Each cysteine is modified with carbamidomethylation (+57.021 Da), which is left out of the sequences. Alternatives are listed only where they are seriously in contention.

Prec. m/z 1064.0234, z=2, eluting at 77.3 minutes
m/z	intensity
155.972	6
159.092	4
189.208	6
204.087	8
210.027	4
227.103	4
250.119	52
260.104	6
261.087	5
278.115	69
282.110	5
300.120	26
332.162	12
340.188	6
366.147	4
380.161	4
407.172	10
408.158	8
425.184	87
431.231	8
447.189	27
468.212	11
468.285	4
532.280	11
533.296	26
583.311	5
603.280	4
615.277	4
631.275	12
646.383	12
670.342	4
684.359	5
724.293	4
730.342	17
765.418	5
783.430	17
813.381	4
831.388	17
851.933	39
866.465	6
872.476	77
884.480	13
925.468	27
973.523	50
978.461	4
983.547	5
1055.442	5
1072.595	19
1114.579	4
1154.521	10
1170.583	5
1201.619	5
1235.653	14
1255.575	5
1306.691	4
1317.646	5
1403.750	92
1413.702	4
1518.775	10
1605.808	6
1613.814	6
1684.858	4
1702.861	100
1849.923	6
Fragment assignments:
  533.296 y5
  646.383 y6
  872.476 y8
  973.523 y9
  1072.595 y10
  1235.653 y11
  1306.691 y12
  1403.750 y13
  1518.775 y14
  1605.808 y15
  1702.861 y16
  851.933 y16^2
  1849.923 y17
  925.468 y17^2
  278.115 b2
  425.184 b3
  724.293 b6
  1055.442 b9
  1154.521 b10
  1255.575 b11
  1684.858 y16-H2O
  260.104 b2-H2O
  261.087 b2-NH3
  407.172 b3-H2O
  408.158 b3-NH3
  250.119 a2
  227.103 int. PE
  282.110 int. PSD-H2O
  300.120 int. PSD
  332.162 int. FPS
  340.188 int. PEI
  431.231 int. PAYV
  447.189 int. FPSD
  468.212 int. PSDPA
  468.285 int. PEIK
  532.280 int. PAYVT
  583.311 int. PEIKD
  631.275 int. PSDPAY
  670.342 int. PEIKDS
Candidate: NYFPSDPAYVTPEIKDSLA - very strong, 99%
Mods: none
Molecular formula: C98H143N21O32
Calculated mass: 2126.0208 Da
Error: +5.4 ppm
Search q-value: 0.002
Cleavage: one end was not made by the enzyme
Residues the ladder does not order: N1-Y2, P12-E13, K15-A19

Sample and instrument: Proteins were subjected to digestion with trypsin. Fragmentation: HCD; instrument: Q Exactive.